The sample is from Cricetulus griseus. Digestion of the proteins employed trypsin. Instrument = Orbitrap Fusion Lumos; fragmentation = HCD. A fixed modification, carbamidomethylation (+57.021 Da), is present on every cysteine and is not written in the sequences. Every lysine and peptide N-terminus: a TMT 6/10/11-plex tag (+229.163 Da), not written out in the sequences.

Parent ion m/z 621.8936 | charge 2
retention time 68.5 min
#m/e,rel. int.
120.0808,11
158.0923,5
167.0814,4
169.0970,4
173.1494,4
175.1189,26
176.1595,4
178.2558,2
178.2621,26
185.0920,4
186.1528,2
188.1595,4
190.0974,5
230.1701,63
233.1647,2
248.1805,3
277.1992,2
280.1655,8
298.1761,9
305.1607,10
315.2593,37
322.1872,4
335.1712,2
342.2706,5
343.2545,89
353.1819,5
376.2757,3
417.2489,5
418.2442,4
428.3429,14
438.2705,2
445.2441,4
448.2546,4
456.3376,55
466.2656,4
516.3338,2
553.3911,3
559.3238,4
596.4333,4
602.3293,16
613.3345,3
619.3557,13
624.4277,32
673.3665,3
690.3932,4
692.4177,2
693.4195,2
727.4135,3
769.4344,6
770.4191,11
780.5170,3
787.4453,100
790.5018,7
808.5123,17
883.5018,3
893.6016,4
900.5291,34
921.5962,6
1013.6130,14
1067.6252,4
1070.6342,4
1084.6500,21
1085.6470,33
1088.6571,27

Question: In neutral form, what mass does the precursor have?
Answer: 1241.773 Da, found by subtracting 1.00728 from the m/z and multiplying the difference by 2.

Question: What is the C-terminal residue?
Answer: The residue is arginine (R).

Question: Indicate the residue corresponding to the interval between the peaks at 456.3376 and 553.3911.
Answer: The distance between the peaks is 97.0535, which fits the residue mass of proline (P), 97.0528.

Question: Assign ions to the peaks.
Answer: y(1) at 175.1189; y(2) at 322.1872; y(5) at 619.3557; y(6) at 690.3932; y(7) at 787.4453; y(8) at 900.5291; b(1) at 343.2545; b(2) at 456.3376; b(3) at 553.3911; b(4) at 624.4277; b(6) at 808.5123; b(7) at 921.5962; y(1)-NH3 at 158.0923; y(2)-NH3 at 305.1607; y(3)-NH3 at 418.2442; y(5)-NH3 at 602.3293; y(6)-NH3 at 673.3665; y(7)-H2O at 769.4344; y(7)-NH3 at 770.4191; y(8)-NH3 at 883.5018; b(6)-H2O at 790.5018; a(1) at 315.2593; a(2) at 428.3429; a(4) at 596.4333; a(6) at 780.5170; a(7) at 893.6016; int PS-H2O at 167.0814; int PA at 169.0970; int PS at 185.0920; int PSL-H2O at 280.1655; int PSL at 298.1761; int PAPS at 353.1819; int PSLF at 445.2441; int PAPSL at 466.2656; int PAPSLF at 613.3345; immonium F at 120.0808; tag ion at 230.1701

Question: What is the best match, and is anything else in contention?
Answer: LIPAPSLFR
How sure: almost certain, 99%
Lower-ranked matches: nothing close

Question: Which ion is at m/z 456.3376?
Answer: m/z 456.3376 is b(2): the first 2 residues (LI), charge 1+.